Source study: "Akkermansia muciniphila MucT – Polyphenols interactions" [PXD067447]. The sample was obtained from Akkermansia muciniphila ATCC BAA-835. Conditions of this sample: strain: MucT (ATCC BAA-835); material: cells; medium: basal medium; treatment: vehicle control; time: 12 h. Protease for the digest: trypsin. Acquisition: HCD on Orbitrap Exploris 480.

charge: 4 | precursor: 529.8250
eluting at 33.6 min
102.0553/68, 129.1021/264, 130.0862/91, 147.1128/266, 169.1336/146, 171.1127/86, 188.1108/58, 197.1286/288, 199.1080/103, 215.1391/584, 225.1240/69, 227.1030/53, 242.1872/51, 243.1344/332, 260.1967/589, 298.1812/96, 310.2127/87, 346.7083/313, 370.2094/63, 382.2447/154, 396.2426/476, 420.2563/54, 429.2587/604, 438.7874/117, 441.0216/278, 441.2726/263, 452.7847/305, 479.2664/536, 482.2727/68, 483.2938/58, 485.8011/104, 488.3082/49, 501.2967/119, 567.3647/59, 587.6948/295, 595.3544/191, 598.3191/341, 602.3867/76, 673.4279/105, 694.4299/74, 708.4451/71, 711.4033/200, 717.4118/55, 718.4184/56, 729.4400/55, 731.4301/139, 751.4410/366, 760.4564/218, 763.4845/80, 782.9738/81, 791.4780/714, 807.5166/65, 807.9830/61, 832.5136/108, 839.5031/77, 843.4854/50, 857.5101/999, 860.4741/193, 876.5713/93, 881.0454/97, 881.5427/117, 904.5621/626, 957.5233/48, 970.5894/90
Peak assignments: 102.0553 (a1), 129.1021 (y1-H2O), 130.0862 (y1-NH3), 147.1128 (y1), 215.1391 (a2), 225.1240 (b2-H2O), 242.1872 (y2-H2O), 243.1344 (b2), 260.1967 (y2), 310.2127 (internal IPV), 370.2094 (internal PSGK), 420.2563 (y8-H2O²⁺), 429.2587 (y8²⁺), 441.0216 (y16⁴⁺), 441.2726 (y16⁴⁺ M+1), 482.2727 (internal PVER), 483.2938 (internal PSGKL), 485.8011 (y9²⁺), 488.3082 (y4), 587.6948 (y16³⁺), 595.3544 (internal PVERI), 598.3191 (internal PSGKLD), 673.4279 (y6), 760.4564 (y7), 782.9738 (y14²⁺), 832.5136 (y15²⁺), 839.5031 (y8-H2O), 857.5101 (y8), 881.0454 (y16²⁺), 881.5427 (y16²⁺ M+1), 970.5894 (y9)
Potential peptides:
1. EIIPVERIPVLPSGKLDIK, 99%
Modifications: none | Molecular formula: C98H170N24O27 | Monoisotopic mass: 2115.2667 Da | Backbone bonds with an ion: 11 of 18 | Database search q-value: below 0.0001 | Protein: AMP-dependent synthetase and ligase (Amuc_1720, B2UMI2) | Residues: 686-704 | Taxon: Akkermansia muciniphila | Neutral mass: 2115.271 Da